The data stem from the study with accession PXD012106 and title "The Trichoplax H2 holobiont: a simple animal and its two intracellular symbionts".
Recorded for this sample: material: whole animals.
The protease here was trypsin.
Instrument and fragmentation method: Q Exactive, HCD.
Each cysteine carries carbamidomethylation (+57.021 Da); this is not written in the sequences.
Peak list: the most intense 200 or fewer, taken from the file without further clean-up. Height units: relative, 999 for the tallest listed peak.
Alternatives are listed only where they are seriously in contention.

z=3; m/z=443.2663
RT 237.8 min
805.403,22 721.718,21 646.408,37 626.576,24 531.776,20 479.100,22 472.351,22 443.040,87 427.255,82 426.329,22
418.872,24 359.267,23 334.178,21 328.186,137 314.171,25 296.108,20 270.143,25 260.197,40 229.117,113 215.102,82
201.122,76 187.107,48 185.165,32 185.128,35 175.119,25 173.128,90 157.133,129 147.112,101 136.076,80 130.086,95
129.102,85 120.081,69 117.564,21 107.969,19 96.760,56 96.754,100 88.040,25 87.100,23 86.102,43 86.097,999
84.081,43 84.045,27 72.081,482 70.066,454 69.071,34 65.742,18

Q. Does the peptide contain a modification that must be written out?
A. The answer is no.

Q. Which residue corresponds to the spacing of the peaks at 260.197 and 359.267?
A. It works out to 99.070, which fits valine (V) (residue mass 99.068).

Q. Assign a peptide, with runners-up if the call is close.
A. IDVVPSASSLVIK, probability 0.99

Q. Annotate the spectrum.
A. immonium P 70.066, immonium V 72.081, immonium K-NH3 84.081, immonium L/I 86.097, immonium L/I isotope 87.100, immonium D 88.040, y1-H2O+ 129.102, y1-NH3+ 130.086, y1+ 147.112, internal-DV-CO 187.107, a2+ 201.122, internal-DV 215.102, b2+ 229.117, y2+ 260.197, internal-DVV 314.171, b3+ 328.186, y3+ 359.267, b4+ 427.255, y4+ 472.351, y6+ 646.408